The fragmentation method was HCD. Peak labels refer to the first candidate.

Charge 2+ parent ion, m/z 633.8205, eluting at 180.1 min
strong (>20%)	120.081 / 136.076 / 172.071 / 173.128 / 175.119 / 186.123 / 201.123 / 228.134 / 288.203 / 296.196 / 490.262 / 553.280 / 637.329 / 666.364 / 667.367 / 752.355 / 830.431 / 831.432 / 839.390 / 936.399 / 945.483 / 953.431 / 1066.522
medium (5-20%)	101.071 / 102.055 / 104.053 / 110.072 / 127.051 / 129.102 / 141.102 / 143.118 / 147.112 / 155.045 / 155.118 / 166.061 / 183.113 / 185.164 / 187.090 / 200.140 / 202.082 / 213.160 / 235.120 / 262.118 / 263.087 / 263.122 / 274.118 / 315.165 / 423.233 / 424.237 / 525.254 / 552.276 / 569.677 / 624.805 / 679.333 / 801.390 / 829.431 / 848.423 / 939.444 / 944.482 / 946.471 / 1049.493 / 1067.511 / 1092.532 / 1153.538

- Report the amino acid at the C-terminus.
  Arginine, symbol R.

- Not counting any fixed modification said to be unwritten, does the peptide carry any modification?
  None to report.

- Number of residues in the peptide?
  Peptide length = 11 residues.

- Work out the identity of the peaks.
  m/z 175.119: y1 +R
m/z 288.203: y2 +L
m/z 490.262: y4 +SD
m/z 637.329: y5 +F
m/z 752.355: y6 +D
m/z 839.390: y7 +S
m/z 953.431: y8 +N
m/z 1066.522: y9 +I
m/z 1153.538: y10 +S
m/z 201.123: b2 +LS
m/z 936.399: y8-NH3
m/z 1049.493: y9-NH3
m/z 183.113: b2-H2O
m/z 296.196: b3-H2O
m/z 173.128: a2
m/z 200.140: internal IN-CO
m/z 202.082: internal NS
m/z 228.134: internal IN
m/z 315.165: internal SIN
m/z 120.081: imm. F

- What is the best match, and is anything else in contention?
  LSINSDFSDLR, probability 99%

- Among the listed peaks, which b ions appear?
  b2.

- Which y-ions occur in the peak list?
  y1, y2, y4, y5, y6, y7, y8, y9 and y10.

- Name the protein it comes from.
  Cell division cycle protein 23 homolog (CDC23, Q9UJX2), residues 20 to 30.